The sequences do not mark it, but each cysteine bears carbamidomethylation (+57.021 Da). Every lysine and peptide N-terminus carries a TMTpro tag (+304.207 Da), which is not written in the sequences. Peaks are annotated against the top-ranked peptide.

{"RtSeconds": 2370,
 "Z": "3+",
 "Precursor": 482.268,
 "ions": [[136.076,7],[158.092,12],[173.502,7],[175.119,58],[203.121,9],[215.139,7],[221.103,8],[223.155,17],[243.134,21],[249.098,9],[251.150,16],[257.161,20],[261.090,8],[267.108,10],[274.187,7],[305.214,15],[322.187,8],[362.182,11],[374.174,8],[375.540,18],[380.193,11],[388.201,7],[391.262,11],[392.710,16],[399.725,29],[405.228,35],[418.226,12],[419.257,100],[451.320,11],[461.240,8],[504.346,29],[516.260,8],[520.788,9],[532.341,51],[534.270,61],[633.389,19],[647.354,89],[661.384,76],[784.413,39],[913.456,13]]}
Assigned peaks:
175.119,y1
274.187,y2
405.228,y3
534.270,y4
647.354,y5
784.413,y6
392.710,y6 2+
913.456,y7
419.257,b1
532.341,b2
661.384,b3
399.725,b4 2+
520.788,b6 2+
158.092,y1-NH3
257.161,y2-NH3
388.201,y3-NH3
516.260,y4-H2O
391.262,a1
504.346,a2
633.389,a3
215.139,int(LE-CO)
223.155,int(HL-CO)
243.134,int(LE)
249.098,int(EH-H2O)
251.150,int(HL)
261.090,int(EM)
267.108,int(EH)
362.182,int(LEH-H2O)
374.174,int(LEM)
380.193,int(LEH)
305.214,tag ion
Proposed sequence: NLEHLEMVR
Estimated confidence: almost certain
Next best: none
Mods: only the fixed ones
Molecular formula: C56[13C]7H106N16[15N]2O18S
Theoretical neutral mass: 1443.7829 Da
Share of listed intensity explained: 90%
Bond coverage: 8 of 8
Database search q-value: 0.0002
Source protein: F-box protein 38 (Fbxo38, D3ZIK8)
Protein positions: 263-271
Residues whose order the peaks leave open: none

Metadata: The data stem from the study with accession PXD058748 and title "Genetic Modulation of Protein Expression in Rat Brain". The sample is from Rattus norvegicus. Sample details: material: whole brain. Digested with trypsin. MS instrument: Orbitrap Fusion | fragmentation: HCD.